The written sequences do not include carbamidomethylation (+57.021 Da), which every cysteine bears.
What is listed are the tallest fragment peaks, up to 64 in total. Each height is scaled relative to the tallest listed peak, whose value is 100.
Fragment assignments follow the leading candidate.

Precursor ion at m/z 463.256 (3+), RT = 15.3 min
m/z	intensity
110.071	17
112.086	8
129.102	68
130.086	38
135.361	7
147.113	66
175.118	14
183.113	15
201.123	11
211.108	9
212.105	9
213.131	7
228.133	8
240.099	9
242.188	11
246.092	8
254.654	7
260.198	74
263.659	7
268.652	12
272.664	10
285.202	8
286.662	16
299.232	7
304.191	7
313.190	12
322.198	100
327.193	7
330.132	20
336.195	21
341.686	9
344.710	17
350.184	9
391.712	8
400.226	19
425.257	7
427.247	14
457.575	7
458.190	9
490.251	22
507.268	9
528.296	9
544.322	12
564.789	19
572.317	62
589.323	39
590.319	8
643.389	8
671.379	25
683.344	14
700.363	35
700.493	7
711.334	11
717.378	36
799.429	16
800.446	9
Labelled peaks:
m/z 147.113: y1+
m/z 260.198: y2+
m/z 490.251: y4+
m/z 589.323: y5+
m/z 717.378: y6+
m/z 285.202: b2+
m/z 572.317: b5+
m/z 286.662: b5++
m/z 671.379: b6+
m/z 336.195: b6++
m/z 799.429: b7+
m/z 400.226: b7++
m/z 507.268: b9++
m/z 564.789: b10++
m/z 129.102: y1-H2O+
m/z 130.086: y1-NH3+
m/z 242.188: y2-H2O+
m/z 700.363: y6-NH3+
m/z 350.184: y6-H2O++
m/z 425.257: b4-H2O+
m/z 213.131: b4-H2O++
m/z 327.193: b6-H2O++
m/z 391.712: b7-NH3++
m/z 544.322: a5+
m/z 643.389: a6+
m/z 457.575: precursor-NH3+++
m/z 228.133: internal VQ
m/z 330.132: internal VDD
m/z 458.190: internal QVDD
m/z 112.086: imm. R-NH3
Candidate sequences: {"RKGTEVQVDDIK": 0.99}
Modifications: none; Formula: C58H102N18O21; Calculated monoisotopic mass: 1386.7467 Da; Bond coverage: 8 of 11; Observed mass: 1386.746 Da

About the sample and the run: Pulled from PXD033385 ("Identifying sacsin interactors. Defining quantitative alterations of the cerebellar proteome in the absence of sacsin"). Species in the dataset: Homo sapiens and Mus musculus. Experimental condition: strain: C57BL/6; material: cerebellum; genotype: Sacs knockout; extract: whole tissue lysate (8 M urea); method: Orbitrap Exploris 480. For digestion, trypsin was used. Fragmentation was carried out by HCD.